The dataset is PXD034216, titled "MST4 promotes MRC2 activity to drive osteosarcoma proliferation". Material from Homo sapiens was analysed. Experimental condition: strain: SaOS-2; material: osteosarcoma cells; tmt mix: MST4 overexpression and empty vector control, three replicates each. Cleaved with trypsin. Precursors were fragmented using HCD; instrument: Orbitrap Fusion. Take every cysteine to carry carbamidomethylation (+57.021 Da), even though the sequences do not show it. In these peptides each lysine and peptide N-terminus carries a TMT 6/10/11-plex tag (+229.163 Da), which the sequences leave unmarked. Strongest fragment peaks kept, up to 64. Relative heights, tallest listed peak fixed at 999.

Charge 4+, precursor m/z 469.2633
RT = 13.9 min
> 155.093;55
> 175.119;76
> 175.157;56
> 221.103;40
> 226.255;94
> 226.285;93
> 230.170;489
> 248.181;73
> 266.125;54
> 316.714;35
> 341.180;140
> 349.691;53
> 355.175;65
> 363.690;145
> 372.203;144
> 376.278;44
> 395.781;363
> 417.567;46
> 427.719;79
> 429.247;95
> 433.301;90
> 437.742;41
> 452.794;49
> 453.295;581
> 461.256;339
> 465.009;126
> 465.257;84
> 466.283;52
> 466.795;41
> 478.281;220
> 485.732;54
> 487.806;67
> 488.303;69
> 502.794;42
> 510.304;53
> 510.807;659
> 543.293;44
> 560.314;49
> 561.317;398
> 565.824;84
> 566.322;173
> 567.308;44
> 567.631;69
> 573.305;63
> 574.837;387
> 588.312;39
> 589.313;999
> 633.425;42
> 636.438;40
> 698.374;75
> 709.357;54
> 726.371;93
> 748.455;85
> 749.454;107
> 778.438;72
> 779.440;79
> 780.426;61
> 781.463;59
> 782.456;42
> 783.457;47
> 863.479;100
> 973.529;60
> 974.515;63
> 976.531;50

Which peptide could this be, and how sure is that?
SSGQHQN(deam)DKGK [0.99]

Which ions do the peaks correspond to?
589.313: b4
510.807: y5 2+
453.295: y4 2+
230.170: whole tag
561.317: a4
574.837: y6 2+
395.781: y3 2+
461.256: b3
566.322: y6-NH3 2+
363.690: b5 2+
465.009: precursor-NH3 4+
429.247: y7 3+
726.371: b5
433.301: y2
465.257: precursor-NH3 4+ M+1
427.719: b6 2+
698.374: a5
355.175: b5-NH3 2+
266.125: int(QH)
376.278: y1

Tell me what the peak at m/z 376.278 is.
Identity of m/z 376.278: y1 - the last residue (K), charge 1+.

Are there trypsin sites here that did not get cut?
Uncut after K9; total 1.